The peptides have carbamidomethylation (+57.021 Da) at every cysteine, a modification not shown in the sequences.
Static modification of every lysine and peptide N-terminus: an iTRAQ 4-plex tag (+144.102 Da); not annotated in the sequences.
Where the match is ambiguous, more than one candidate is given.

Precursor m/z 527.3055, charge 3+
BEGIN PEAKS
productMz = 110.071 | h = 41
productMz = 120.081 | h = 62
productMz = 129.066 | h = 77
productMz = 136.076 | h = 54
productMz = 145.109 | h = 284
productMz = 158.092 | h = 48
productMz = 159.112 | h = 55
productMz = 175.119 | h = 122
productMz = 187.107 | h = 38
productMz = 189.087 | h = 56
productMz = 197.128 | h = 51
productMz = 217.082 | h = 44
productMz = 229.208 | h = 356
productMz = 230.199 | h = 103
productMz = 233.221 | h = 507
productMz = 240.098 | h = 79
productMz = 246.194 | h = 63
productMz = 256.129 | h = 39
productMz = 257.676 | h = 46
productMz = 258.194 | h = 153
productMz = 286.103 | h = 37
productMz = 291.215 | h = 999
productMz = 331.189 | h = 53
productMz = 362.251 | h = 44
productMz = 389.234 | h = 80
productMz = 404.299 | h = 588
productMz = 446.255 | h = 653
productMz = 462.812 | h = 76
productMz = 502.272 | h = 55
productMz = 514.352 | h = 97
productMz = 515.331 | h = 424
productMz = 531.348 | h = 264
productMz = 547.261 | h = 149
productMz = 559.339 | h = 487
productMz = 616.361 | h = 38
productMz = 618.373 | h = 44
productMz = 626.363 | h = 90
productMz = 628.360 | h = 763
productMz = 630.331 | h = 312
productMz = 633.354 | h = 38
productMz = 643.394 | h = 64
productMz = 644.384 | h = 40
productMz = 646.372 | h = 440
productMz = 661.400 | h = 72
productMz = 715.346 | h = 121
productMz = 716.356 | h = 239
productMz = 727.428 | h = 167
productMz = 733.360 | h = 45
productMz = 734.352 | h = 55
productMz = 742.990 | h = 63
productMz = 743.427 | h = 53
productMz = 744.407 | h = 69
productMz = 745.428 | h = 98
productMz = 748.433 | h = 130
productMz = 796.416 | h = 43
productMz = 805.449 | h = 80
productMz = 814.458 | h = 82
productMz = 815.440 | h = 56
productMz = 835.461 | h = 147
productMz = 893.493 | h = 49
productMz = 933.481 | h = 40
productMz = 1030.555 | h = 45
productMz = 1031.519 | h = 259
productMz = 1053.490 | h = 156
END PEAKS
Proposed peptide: LMGISVSSEQIK (confident)
Chemical formula: C63[13C]6H122N16[15N]2O21S | Theoretical neutral mass: 1578.8895 Da | Error: +3.3 ppm | Bonds covered: 10 of 11 | Protein's organism: Neisseria gonorrhoeae | Observed mass: 1578.895 Da | Residues the ladder does not order: E9-Q10
Peaks accounted for: [(291.215, "y1"), (628.360, "b5-18"), (446.255, "b3"), (404.299, "y2"), (559.339, "b4"), (646.372, "b5"), (515.331, "y3-17"), (145.109, "cleaved tag"), (531.348, "a4"), (727.428, "b6-18"), (258.194, "b1"), (835.461, "y6"), (748.433, "y5"), (230.199, "a1"), (814.458, "b7-18"), (389.234, "b2"), (661.400, "y4"), (643.394, "y4-18"), (189.087, "int SE-28"), (159.112, "int SV-28"), (217.082, "int SE"), (618.373, "a5"), (187.107, "int SV")]

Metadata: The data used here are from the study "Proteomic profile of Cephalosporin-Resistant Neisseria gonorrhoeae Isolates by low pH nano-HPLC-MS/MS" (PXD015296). The origin of the sample is Neisseria gonorrhoeae. The study compares the whole-cell proteomes of three extended-spectrum cephalosporin-resistant Neisseria gonorrhoeae clinical isolates with the susceptible reference strain ATCC 49226 to explore resistance mechanisms. All four strains were labelled with iTRAQ 4plex, mixed, and fractionated by high-pH reversed-phase chromatography before low-pH nano-LC-MS/MS. Sample conditions: material: cells; medium: GC agar; time: 20 h growth; extract: whole-cell lysate, tryptic peptides; itraq channels: reference strain ATCC 49226 (114) and three cephalosporin-resistant clinical isolates (115, 116, 117). The sample was digested using trypsin. The instrument used was Q Exactive.